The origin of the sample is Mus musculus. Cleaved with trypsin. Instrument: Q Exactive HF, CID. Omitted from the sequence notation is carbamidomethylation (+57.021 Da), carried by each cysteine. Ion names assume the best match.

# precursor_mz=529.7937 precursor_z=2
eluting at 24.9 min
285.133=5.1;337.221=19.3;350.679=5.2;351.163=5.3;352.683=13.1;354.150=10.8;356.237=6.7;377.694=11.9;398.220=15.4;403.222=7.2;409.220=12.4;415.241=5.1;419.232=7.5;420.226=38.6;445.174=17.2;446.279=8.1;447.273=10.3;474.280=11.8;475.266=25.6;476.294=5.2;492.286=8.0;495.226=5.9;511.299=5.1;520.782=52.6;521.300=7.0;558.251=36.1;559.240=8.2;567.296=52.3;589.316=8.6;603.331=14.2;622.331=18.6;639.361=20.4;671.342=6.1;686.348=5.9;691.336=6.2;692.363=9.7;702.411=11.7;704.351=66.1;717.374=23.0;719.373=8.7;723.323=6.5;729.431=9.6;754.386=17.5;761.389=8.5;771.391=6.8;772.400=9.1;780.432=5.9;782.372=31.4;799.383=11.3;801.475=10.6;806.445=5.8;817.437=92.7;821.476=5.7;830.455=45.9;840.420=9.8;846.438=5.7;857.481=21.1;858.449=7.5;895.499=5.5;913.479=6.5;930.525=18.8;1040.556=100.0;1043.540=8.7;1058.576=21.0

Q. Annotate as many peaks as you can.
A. y3 +CLK 420.226, y4 +F 567.296, y5 +H 704.351, y5++ 352.683, y6 +L 817.437, y6++ 409.220, y7 +L 930.525, b4 492.286, b5 +F 639.361, b6 +C 799.383, y7-NH3 913.479, b3-H2O 337.221, b4-H2O 474.280, b4-NH3 475.266, b5-NH3 622.331, b6-NH3 782.372, a6 771.391, precursor-H2O++ 520.782, precursor 1058.576, int HF 285.133, int LHF 398.220, int LLHF 511.299, int LHFC 558.251

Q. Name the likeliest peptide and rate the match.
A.
#1 QLLHFCLK 99%